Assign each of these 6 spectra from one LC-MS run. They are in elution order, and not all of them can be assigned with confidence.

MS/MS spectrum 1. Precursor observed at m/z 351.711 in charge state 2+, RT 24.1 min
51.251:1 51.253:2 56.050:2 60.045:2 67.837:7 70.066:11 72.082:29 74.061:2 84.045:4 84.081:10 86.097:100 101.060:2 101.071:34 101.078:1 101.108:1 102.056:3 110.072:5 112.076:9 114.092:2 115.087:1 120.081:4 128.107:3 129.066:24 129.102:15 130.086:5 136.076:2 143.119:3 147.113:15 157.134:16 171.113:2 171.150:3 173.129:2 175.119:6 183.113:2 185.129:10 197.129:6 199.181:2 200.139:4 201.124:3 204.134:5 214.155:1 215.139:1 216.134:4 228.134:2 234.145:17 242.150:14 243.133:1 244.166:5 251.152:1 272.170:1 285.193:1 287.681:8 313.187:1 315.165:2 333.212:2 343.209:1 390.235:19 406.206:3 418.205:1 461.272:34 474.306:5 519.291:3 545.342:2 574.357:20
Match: GALAGVSK
Chance of being right: 95%
Backbone bonds with an ion: 6 of 7
Marked peaks:
147.113: y1+
234.145: y2+
333.212: y3+
390.235: y4+
461.272: y5+
574.357: y6+
287.681: y6++
129.066: b2+
242.150: b3+
313.187: b4+
129.102: y1-H2O+
130.086: y1-NH3+
216.134: y2-H2O+
101.071: a2+
214.155: a3+
285.193: a4+
157.134: internal AL-CO
185.129: internal AL
228.134: internal AGV
315.165: internal AGVS
60.045: imm(S)
72.082: imm(V)
84.081: imm(K-NH3)
86.097: imm(L/I)
101.108: imm(K)

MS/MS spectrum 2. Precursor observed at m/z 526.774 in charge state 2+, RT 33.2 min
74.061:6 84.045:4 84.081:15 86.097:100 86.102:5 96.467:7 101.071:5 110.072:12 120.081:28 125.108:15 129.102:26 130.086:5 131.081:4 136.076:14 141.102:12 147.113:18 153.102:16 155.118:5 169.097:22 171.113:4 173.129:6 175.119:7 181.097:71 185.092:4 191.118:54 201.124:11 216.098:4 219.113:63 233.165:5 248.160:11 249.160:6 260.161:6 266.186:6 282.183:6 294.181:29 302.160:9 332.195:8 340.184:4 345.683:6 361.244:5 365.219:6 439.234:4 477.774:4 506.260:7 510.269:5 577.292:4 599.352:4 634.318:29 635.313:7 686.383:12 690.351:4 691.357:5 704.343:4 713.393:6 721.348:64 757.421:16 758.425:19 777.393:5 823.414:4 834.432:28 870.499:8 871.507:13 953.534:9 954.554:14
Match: AFISGAGQSSK
Chance of being right: 95%
Backbone bonds with an ion: 6 of 10
Marked peaks:
147.113: y1+
506.260: y5+
577.292: y6+
634.318: y7+
721.348: y8+
834.432: y9+
219.113: b2+
332.195: b3+
129.102: y1-H2O+
130.086: y1-NH3+
191.118: a2+
173.129: internal IS-CO
201.124: internal IS
216.098: internal QS
84.045: imm(Q-NH3)
84.081: imm(K-NH3)
86.097: imm(L/I)
101.071: imm(Q)
120.081: imm(F)

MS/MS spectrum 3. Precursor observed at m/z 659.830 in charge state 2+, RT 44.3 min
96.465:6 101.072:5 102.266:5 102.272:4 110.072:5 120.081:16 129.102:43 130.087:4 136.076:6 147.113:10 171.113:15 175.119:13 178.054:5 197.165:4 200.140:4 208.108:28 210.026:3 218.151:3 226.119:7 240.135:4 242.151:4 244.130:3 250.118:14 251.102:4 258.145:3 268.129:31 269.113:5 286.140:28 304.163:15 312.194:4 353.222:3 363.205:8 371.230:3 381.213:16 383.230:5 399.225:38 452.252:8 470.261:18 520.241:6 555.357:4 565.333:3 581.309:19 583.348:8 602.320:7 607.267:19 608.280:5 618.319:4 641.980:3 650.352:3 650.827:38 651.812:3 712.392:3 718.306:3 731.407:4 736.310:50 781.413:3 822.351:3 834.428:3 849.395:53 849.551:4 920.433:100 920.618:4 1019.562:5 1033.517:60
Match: unidentified

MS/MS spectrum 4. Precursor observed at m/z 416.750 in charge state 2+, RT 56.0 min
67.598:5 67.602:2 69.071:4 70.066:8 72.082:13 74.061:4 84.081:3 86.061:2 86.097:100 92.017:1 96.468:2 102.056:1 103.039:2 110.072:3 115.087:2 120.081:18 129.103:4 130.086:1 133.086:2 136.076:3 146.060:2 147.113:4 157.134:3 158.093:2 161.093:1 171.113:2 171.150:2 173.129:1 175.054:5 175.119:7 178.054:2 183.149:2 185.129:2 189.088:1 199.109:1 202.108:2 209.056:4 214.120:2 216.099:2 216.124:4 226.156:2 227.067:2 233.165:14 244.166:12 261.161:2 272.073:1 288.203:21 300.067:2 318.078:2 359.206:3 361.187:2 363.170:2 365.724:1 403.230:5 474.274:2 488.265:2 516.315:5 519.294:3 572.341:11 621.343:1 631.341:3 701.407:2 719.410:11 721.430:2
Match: LFTNLPK
Chance of being right: 25%
Alternatives: IFTNLPK, 25%
These differ only by I and L, which have the same mass.
Marked peaks (best match):
147.113: y1+
244.166: y2+
572.341: y5+
719.410: y6+
261.161: b2+
129.103: y1-H2O+
130.086: y1-NH3+
226.156: y2-H2O+
233.165: a2+
216.099: internal TN
363.170: internal FTN
70.066: imm(P)
74.061: imm(T)
84.081: imm(K-NH3)
86.097: imm(L/I)
120.081: imm(F)

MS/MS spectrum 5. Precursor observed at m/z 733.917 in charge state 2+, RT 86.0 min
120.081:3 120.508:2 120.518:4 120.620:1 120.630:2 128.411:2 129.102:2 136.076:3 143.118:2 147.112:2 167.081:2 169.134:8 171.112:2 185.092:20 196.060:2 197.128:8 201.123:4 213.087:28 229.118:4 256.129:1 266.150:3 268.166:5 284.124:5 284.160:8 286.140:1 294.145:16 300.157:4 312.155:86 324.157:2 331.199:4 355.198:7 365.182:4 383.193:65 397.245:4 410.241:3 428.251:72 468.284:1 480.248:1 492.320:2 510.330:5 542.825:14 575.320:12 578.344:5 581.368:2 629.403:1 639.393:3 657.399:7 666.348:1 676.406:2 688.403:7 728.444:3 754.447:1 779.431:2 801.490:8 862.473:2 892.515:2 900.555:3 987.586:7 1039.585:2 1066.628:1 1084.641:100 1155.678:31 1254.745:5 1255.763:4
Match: not identified

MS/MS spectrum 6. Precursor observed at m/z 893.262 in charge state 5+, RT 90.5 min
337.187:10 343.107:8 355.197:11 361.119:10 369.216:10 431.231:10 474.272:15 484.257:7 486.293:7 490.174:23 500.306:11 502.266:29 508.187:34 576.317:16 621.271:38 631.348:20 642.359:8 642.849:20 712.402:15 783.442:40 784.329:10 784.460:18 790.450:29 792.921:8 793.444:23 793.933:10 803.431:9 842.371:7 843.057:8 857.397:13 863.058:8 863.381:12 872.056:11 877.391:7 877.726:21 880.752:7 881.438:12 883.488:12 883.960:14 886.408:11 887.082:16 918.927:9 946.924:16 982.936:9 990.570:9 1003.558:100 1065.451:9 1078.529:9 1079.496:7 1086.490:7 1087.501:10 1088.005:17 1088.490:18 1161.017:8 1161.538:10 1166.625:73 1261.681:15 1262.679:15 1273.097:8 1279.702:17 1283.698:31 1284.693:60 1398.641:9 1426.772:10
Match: unknown

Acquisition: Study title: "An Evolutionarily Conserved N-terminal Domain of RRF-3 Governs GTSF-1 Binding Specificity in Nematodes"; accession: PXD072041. Species listed for the study: Caenorhabditis briggsae and Pristionchus pacificus. The study tests whether the nematode GTSF-1 binds the RNA-dependent RNA polymerase RRF-3, rather than PIWI, across nematode species, and maps the binding domain. Immunoprecipitation with mass spectrometry of GTSF-1 from gravid adult lysates of C. briggsae and P. pacificus was compared with rabbit IgG control pull-downs or gtsf-1 deletion animals, with 4 biological replicates. Experimental condition: material: whole animals (gravid adults); genotype: wild type; treatment: IgG control (rabbit IgG); time: adult; extract: immunoprecipitation. Peptides were generated by digestion with trypsin. Instrument: Q Exactive Plus, HCD.